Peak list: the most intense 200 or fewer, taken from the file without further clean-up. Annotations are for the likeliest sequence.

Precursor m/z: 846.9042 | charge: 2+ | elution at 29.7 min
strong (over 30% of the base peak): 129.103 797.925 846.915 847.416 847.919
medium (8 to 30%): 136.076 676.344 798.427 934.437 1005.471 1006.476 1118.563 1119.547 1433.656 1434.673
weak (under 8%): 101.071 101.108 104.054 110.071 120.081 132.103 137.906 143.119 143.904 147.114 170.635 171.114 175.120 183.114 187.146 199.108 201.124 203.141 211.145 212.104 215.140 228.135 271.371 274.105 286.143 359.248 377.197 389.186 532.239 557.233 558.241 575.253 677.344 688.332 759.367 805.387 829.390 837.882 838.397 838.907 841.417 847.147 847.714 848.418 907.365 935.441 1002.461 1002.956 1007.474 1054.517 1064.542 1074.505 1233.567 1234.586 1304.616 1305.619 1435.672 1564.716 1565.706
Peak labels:
1005.471,y9
934.437,y8
1118.563,y10
1006.476,y9 isotope
1433.656,y13
676.344,y6
175.120,y1
575.253,b5
1565.706,y14 isotope
805.387,y7
838.397,p-NH3(2+)
1564.716,y14
688.332,b6
1305.619,y12 isotope
1233.567,y11
935.441,y8 isotope
1304.616,y12
837.882,p-H2O(2+)
389.186,b3
677.344,y6 isotope
101.108,a1
1007.474,y9 2nd isotope
759.367,b7
557.233,b5-H2O
377.197,y3
104.054,imm M
Proposed peptide: KMEADLAEEGLEAMR (near certain)
Modified residues: none
Elemental formula: C69H117N19O26S2
Calculated monoisotopic mass: 1691.7859 Da
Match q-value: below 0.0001
Observed mass: 1691.794 Da
Order not shown by the fragments: G10-E12, A13-M14

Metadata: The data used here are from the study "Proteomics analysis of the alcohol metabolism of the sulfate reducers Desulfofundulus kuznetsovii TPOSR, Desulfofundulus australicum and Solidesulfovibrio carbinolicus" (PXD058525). Sample details: material: cells; genotype: wild type; treatment: electron donor: methanol; dose: 20 mM; medium: sulfate basal medium with cobalt and vitamin B12; time: mid-exponential phase. For digestion, trypsin was used. Run on Orbitrap Exploris 480, fragmented with HCD.